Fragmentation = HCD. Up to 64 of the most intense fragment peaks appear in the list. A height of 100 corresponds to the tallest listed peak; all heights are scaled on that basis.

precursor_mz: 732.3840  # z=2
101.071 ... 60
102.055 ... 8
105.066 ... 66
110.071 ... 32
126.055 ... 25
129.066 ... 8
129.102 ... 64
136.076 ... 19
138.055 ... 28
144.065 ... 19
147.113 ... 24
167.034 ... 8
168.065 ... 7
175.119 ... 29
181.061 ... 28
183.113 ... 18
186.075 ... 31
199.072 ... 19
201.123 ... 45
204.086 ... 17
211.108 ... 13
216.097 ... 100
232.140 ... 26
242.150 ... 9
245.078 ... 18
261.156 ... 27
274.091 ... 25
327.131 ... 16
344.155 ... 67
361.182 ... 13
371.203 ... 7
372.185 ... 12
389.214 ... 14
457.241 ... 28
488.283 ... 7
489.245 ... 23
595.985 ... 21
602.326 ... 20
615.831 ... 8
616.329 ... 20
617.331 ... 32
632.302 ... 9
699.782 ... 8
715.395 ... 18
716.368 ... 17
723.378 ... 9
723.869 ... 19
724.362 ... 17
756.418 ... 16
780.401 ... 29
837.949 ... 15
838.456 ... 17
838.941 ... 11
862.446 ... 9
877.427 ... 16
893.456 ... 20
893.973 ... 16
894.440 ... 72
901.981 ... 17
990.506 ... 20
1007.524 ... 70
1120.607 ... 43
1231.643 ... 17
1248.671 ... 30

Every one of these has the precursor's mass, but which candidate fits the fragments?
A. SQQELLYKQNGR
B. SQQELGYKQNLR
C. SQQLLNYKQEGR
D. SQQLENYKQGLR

Candidate C.

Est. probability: 0.99
Fragment assignments:
216.097	b2
894.440	y7
1007.524	y8
344.155	b3
101.071	imm. Q
1120.607	y9
617.331	y5
1248.671	y10
175.119	y1
780.401	y6
457.241	b4
232.140	y2
489.245	y4
616.329	y10-NH3++
990.506	y8-NH3
136.076	imm. Y
199.072	b2-NH3
723.869	prec-NH3++
1231.643	y10-NH3
327.131	b3-NH3
361.182	y3
242.150	internal QL
723.378	prec-H2O++
615.831	y10-H2O++
102.055	imm. E